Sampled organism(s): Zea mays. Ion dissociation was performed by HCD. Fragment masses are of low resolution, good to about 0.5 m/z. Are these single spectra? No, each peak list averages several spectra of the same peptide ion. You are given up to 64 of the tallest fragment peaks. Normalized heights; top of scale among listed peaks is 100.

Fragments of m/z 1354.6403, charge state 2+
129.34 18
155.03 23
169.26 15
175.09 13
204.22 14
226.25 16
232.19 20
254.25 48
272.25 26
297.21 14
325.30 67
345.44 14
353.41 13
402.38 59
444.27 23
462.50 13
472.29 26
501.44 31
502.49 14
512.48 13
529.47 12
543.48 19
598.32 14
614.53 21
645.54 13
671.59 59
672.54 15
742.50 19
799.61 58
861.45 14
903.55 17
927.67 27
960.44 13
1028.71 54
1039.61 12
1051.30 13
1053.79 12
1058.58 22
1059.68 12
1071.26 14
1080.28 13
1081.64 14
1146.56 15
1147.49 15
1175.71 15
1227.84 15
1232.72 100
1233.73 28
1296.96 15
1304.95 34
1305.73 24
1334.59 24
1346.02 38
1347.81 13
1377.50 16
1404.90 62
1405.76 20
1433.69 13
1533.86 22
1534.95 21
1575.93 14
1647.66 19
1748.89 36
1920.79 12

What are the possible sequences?
VPGVAFGC[+57.0215]GDTNEGDGFTQGAGLVGLGR [near certain]

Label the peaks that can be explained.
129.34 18 ?
155.03 23 ?
169.26 15 a2
175.09 13 ?
204.22 14 ?
226.25 16 a3
232.19 20 y2
254.25 48 b3
272.25 26 ?
297.21 14 ?
325.30 67 a4
345.44 14 y3
353.41 13 b4
402.38 59 y4
444.27 23 ?
462.50 13 ?
472.29 26 ?
501.44 31 y5
502.49 14 y5 13C
512.48 13 ?
529.47 12 ?
543.48 19 a6
598.32 14 ?
614.53 21 y6
645.54 13 ?
671.59 59 y7
672.54 15 y7 13C
742.50 19 y8
799.61 58 y9
861.45 14 ?
903.55 17 ?
927.67 27 y10
960.44 13 b10
1028.71 54 y11
1039.61 12 ?
1051.30 13 ?
1053.79 12 ?
1058.58 22 ?
1059.68 12 ?
1071.26 14 ?
1080.28 13 ?
1081.64 14 ?
1146.56 15 ?
1147.49 15 ?
1175.71 15 b12 or y12
1227.84 15 ?
1232.72 100 y13
1233.73 28 y13 13C
1296.96 15 ?
1304.95 34 ?
1305.73 24 ?
1334.59 24 ?
1346.02 38 prec-H2O++
1347.81 13 y14
1377.50 16 ?
1404.90 62 y15
1405.76 20 y15 13C
1433.69 13 ?
1533.86 22 y16
1534.95 21 y16 13C
1575.93 14 ?
1647.66 19 ?
1748.89 36 y18
1920.79 12 ?